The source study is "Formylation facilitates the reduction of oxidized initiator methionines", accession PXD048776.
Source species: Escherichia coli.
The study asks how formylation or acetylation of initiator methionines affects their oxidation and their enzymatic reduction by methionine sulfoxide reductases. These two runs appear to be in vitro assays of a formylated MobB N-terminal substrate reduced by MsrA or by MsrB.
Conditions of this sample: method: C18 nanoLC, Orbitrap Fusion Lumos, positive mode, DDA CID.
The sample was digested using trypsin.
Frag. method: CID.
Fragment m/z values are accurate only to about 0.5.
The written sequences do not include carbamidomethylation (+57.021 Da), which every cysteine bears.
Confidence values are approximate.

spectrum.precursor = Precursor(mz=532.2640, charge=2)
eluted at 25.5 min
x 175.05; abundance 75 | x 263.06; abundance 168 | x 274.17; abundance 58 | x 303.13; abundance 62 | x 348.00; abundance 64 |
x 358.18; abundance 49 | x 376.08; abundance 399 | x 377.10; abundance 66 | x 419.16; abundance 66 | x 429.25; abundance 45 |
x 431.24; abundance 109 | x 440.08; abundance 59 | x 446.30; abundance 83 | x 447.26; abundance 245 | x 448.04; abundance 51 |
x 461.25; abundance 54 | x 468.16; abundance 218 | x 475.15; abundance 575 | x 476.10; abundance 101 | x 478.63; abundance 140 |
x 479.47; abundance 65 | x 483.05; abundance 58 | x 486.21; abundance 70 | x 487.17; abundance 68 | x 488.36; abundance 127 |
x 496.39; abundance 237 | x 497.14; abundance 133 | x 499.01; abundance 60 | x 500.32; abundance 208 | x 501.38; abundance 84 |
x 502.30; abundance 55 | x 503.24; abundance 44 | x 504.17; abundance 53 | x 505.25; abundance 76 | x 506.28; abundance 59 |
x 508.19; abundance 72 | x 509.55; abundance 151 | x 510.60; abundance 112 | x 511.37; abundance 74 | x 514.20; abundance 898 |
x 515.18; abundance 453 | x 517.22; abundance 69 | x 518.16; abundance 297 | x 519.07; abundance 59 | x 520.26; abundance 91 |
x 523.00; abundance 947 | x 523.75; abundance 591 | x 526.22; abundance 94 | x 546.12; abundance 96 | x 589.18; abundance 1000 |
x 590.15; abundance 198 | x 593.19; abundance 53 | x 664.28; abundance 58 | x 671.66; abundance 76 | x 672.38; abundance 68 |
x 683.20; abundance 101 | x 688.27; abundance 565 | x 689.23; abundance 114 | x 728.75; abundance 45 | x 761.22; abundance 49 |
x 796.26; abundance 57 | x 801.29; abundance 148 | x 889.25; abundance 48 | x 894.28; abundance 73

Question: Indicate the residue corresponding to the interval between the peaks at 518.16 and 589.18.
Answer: The two peaks differ by 71.02; this matches alanine (A), residue mass 71.04.

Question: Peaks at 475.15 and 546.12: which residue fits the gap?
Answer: The interval measures 70.97 and matches alanine (A), residue mass 71.04.

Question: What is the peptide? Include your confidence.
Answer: M[+15.9949]DLVASQQR
Chance of being right: 99%
Lower-ranked matches: nothing close

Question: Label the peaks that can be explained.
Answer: y1 (175.05); b2 (263.06); y2 (303.13); a3 (348.00); b3-H2O (358.18); b3 (376.08); b3 iso1 (377.10); y3 (431.24); b4 (475.15); b4 iso1 (476.10); y4 (518.16); y4 iso1 (519.07); prec-H2O(2+) (523.00); b5 (546.12); y5 (589.18); y5 iso1 (590.15); y6 (688.27); y6 iso1 (689.23); b7 (761.22); y7 (801.29); b8 (889.25)

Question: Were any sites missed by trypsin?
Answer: Missed cleavages: none.